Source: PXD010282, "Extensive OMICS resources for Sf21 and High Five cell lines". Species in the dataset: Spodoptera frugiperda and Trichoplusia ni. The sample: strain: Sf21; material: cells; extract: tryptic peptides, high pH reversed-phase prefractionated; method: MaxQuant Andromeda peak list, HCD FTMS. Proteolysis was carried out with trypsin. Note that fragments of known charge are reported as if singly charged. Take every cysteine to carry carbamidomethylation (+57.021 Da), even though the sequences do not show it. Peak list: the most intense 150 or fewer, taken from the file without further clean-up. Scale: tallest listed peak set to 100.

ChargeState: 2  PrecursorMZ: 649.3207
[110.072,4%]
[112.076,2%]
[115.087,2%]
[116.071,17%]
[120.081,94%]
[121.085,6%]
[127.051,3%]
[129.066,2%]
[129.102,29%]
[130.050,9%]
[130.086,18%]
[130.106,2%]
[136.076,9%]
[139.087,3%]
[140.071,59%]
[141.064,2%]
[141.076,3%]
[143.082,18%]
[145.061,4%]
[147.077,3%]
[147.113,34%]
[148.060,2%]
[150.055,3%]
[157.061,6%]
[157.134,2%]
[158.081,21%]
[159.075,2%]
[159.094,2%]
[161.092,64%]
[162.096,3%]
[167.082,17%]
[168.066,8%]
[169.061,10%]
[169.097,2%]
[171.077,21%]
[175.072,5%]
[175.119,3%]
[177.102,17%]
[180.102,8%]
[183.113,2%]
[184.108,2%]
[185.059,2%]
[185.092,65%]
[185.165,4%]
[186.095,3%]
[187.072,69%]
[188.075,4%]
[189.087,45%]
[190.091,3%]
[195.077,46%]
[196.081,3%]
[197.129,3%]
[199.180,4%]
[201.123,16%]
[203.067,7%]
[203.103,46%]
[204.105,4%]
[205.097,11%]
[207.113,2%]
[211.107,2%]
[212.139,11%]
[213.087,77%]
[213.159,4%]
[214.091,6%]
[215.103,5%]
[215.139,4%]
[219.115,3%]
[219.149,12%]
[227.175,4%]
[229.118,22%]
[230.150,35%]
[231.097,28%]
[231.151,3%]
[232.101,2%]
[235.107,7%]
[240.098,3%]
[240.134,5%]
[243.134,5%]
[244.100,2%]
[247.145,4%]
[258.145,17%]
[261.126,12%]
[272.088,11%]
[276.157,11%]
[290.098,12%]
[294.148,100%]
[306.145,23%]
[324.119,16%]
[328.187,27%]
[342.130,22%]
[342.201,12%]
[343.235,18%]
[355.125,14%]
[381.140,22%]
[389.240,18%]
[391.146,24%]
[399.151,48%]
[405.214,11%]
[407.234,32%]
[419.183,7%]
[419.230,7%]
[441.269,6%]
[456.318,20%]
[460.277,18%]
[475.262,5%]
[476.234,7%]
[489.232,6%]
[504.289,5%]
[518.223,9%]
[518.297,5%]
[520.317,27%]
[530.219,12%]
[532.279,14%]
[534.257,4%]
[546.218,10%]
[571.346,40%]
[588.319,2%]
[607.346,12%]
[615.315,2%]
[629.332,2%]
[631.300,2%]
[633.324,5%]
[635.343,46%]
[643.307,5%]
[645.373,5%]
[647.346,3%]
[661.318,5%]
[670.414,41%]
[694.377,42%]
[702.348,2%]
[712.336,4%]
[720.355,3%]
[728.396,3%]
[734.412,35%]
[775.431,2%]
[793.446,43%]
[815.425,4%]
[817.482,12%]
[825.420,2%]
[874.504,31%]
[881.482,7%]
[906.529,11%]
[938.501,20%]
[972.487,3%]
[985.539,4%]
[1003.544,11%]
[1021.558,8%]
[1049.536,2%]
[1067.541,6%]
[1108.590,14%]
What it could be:
1. ETEGFVDLIM[Oxidation]K	confident
PTMs: oxidation on M10
Calculated monoisotopic mass: 1296.6272 Da
Error: -0.2 ppm
Intensity explained: 45%
Cleavages seen: 9 of 10
Protein's organism: Spodoptera frugiperda
Measured neutral mass: 1296.627 Da
Residues the ladder does not order: E1-T2
Ions assigned: 294.148 = y2; 120.081 = imm. F; 213.087 = b2-H2O; 399.151 = b4-H2O; 203.103 = a2; 635.343 = y5; 670.414 = y6-CH4SO; 571.346 = y5-CH4SO; 734.412 = y6; 230.150 = y2-CH4SO; 147.113 = y1; 407.234 = y3; 874.504 = y8-CH4SO; 129.102 = y1-H2O; 231.097 = b2; 328.187 = internal VDL; 520.317 = y4; 342.130 = b3-H2O; 456.318 = y4-CH4SO; 938.501 = y8; 343.235 = y3-CH4SO; 130.086 = y1-NH3; 342.201 = internal DLI; 817.482 = y7-CH4SO; 1003.544 = y9-CH4SO; 546.218 = b5-H2O; 881.482 = y7; 441.269 = internal VDLI; 121.085 = imm. F+i; 1067.541 = y9; 214.091 = b2-H2O+i; 204.105 = a2+i; 231.151 = y2-CH4SO+i; 232.101 = b2+i; 130.106 = y1-H2O+i; 1049.536 = y9-H2O